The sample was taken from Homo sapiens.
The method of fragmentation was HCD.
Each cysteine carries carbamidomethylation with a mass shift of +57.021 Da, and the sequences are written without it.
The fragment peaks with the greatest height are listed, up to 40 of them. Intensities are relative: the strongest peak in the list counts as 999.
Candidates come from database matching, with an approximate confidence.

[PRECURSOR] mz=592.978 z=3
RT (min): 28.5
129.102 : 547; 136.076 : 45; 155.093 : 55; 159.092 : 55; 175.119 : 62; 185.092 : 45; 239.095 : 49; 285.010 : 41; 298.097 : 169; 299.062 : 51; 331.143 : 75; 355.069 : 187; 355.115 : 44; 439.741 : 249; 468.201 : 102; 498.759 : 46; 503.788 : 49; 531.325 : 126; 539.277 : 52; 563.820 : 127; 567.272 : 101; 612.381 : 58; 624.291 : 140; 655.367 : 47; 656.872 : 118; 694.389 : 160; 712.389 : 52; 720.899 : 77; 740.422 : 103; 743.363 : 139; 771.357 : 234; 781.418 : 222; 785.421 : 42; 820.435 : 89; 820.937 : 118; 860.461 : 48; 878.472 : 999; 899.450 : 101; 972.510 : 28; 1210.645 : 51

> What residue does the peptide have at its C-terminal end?
Arginine, symbol R.

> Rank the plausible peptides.
HCGLVGFKPSYGLVSR
ID confidence: firm
Lower-ranked matches: none close

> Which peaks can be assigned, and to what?
136.076 → immonium Y
175.119 → y1
185.092 → int. PS
298.097 → b2
331.143 → int. CGL
355.115 → b3
439.741 → y8^2+
468.201 → b4
498.759 → b9^2+
503.788 → y9^2+
531.325 → y5
539.277 → a5
567.272 → b5
624.291 → b6
655.367 → y12^2+
694.389 → y6
740.422 → y14^2+
743.363 → a7
771.357 → b7
781.418 → y7
820.435 → y15^2+
820.937 → y15^2+ iso1
860.461 → y8-18
878.472 → y8
899.450 → b8
1210.645 → y11

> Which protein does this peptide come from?
Glutamyl-tRNA(Gln) amidotransferase subunit A, mitochondrial (QRSL1, Q9H0R6), residues 202 to 217.

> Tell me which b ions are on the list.
b2, b3, b4, b5, b6, b7, b8 and b9.

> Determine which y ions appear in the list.
y1, y5, y6, y7, y8, y9, y11, y12, y14 and y15.

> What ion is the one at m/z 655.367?
The peak at m/z 655.367 belongs to y12^2+, i.e. the last 12 residues (VGFKPSYGLVSR), charge 2+.